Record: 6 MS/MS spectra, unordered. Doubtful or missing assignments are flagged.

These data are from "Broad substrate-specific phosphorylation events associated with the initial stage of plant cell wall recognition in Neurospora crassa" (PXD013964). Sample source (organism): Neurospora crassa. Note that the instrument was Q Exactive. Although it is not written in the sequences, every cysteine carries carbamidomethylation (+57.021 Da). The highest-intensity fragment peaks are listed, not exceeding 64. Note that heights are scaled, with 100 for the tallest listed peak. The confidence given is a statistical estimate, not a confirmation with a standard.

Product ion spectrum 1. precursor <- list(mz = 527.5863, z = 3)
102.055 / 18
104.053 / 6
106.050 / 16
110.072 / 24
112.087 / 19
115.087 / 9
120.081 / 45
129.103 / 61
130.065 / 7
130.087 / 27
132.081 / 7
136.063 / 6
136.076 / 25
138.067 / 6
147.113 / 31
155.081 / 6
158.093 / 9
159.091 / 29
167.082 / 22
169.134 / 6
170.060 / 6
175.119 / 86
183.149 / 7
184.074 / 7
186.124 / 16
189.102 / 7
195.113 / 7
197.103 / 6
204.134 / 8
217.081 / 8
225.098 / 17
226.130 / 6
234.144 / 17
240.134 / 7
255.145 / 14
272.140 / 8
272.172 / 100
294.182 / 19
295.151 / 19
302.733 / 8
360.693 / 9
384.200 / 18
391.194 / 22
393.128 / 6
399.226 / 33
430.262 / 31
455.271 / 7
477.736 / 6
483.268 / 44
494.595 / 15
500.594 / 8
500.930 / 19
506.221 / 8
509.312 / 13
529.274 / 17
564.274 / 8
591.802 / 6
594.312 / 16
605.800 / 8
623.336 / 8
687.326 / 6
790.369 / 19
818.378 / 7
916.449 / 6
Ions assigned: 175.119: y1, 391.194: y3, 506.221: y4, 790.369: y7, 158.093: y1-17, 591.802: y11-98^2, 197.103: b2-17, 384.200: b4-98, 483.268: b5-98, 529.274: b10-18^2, 102.055: imm E, 112.087: imm R-17
Candidate sequences:
1. RGST(ph)VPLGNLDSER, low
2. RGS(ph)TVPLGNLDSER, low

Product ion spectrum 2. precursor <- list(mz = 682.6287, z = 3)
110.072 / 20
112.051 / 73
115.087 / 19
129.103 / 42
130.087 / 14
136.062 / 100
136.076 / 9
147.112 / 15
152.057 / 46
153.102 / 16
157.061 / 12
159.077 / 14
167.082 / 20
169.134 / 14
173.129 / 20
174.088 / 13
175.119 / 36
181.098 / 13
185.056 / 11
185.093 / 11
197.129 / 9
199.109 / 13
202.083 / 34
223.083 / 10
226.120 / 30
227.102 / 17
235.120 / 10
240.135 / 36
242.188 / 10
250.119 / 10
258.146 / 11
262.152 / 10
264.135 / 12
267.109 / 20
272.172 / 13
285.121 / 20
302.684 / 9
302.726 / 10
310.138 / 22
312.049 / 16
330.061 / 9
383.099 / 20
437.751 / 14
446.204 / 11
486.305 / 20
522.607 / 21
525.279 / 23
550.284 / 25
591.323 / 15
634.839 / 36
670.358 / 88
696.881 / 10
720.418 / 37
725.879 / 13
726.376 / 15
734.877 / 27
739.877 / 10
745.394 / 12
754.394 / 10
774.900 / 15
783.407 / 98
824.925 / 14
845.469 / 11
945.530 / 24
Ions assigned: 175.119: y1, 262.152: y2, 202.083: b2, 383.099: b3, 525.279: y5-98, 591.323: y11-98^2, 634.839: y12-98^2, 670.358: y13-98^2, 734.877: y14-98^2, 783.407: y15-98^2, 185.056: b2-17, 285.121: b3-98, 174.088: a2
Candidate sequences:
1. NST(ph)PEASNVSSLRPPS(ph)SR, low
2. NST(ph)PEASNVS(ph)SLRPPSSR, very low
3. NST(ph)PEASNVSSLRPPSS(ph)R, very low
4. NST(ph)PEASNVSS(ph)LRPPSSR, very low

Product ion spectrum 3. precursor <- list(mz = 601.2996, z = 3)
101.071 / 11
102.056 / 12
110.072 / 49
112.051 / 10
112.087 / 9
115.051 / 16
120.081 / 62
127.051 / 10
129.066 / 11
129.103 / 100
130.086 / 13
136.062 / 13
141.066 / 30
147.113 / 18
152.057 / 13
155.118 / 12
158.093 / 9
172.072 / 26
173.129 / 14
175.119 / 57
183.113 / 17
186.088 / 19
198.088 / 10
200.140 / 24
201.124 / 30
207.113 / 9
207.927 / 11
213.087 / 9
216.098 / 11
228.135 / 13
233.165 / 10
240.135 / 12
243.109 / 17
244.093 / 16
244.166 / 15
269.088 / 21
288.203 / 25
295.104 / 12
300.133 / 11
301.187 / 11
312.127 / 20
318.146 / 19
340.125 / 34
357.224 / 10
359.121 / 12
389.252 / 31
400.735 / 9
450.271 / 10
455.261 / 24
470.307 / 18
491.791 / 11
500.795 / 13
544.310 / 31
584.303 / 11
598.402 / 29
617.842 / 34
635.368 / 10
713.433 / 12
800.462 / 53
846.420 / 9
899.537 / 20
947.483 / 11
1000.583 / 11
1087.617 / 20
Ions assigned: 175.119: y1, 288.203: y2, 115.051: b2, 186.088: b3, 243.109: b4, 357.224: y3-98, 470.307: y4-98, 598.402: y5-98, 713.433: y6-98, 800.462: y7-98, 400.735: y7-98^2, 899.537: y8-98, 450.271: y8-98^2, 1000.583: y9-98, 500.795: y9-98^2, 1087.617: y10-98, 544.310: y10-98^2, 617.842: y11-98^2, 340.125: b5-17, 158.093: a3, 101.071: int(GA-28), 129.066: int(GA), 172.072: int(GN), 173.129: int(TV-28), 183.113: int(TV-18), 200.140: int(NI-28), 201.124: int(TV), 228.135: int(NI), 300.133: int(GAGN), 112.087: imm R-17, 120.081: imm F
Candidate sequences:
1. GGAGNIFSTVSDKLS(ph)IR, high
Molecular formula: C74H125N22O28P
Matched intensity: 54%
Residues the ladder does not order: N5-S15

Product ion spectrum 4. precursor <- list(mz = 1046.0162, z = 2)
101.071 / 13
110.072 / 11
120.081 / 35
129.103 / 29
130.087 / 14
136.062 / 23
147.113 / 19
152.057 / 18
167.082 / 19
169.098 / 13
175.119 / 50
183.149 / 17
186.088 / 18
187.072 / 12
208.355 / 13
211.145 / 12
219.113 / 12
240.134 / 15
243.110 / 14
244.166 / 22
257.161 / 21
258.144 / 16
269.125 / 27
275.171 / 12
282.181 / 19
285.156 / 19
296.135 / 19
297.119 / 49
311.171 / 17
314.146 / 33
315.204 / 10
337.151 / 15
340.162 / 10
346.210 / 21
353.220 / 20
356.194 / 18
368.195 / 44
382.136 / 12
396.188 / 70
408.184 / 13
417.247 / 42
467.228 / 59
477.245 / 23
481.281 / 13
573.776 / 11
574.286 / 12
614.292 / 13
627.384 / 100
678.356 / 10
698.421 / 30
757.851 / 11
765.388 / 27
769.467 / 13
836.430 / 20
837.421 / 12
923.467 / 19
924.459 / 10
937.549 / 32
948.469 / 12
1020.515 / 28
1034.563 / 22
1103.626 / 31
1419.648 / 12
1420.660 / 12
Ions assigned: 147.113: y1, 275.171: y2, 346.210: y3, 417.247: y4, 627.384: y6, 698.421: y7, 937.549: y10, 186.088: b2, 243.110: b3, 314.146: b4, 129.103: y1-18, 130.087: y1-17, 257.161: y2-18, 258.144: y2-17, 1103.626: y12-98, 296.135: b4-18, 297.119: b4-17, 396.188: b5-17, 467.228: b6-17, 614.292: b7-17, 101.071: a1, 169.098: int(PA), 183.149: int(PI-28), 211.145: int(PI), 219.113: int(AF), 240.134: int(PAA), 282.181: int(API), 285.156: int(GGAV), 311.171: int(PAAA), 353.220: int(AAPI), 481.281: int(PIAAQ), 120.081: imm F
Candidate sequences:
1. QGGAVAFASTPS(ph)PAAAPIAAQK, medium
2. QGGAVAFAST(ph)PSPAAAPIAAQK, very low
3. QGGAVAFAS(ph)TPSPAAAPIAAQK, very low

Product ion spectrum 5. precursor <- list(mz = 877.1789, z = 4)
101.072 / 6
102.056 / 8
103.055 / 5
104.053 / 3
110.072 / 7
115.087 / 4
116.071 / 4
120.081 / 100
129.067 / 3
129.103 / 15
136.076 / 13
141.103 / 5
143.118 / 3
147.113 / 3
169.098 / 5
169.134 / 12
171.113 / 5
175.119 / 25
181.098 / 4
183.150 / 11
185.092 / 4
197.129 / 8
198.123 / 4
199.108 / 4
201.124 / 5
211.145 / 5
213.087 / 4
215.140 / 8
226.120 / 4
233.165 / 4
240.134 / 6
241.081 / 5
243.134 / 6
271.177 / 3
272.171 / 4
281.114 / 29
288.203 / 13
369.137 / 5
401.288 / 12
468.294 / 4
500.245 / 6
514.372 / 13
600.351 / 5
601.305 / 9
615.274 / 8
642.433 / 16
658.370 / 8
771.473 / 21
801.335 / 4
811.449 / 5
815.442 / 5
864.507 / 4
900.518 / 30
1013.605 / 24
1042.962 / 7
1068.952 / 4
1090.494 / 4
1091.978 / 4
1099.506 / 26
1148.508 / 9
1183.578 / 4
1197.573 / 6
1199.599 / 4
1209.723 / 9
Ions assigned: -
Candidate sequences: none found

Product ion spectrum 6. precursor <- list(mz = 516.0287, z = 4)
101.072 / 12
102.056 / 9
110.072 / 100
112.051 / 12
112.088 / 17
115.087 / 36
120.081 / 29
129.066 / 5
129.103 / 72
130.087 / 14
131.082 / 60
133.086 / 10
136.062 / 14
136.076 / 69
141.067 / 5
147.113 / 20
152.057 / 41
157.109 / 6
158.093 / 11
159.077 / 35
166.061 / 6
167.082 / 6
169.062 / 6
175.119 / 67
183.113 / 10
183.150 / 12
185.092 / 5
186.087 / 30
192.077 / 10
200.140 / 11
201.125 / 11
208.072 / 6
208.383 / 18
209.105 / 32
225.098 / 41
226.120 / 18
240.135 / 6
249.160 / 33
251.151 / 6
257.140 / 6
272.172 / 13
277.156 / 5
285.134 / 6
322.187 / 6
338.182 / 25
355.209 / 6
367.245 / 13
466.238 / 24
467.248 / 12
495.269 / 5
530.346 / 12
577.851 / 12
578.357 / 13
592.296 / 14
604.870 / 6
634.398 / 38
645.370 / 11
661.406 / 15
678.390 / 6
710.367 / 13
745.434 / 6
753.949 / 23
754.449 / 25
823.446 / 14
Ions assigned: -
Candidate sequences: unidentified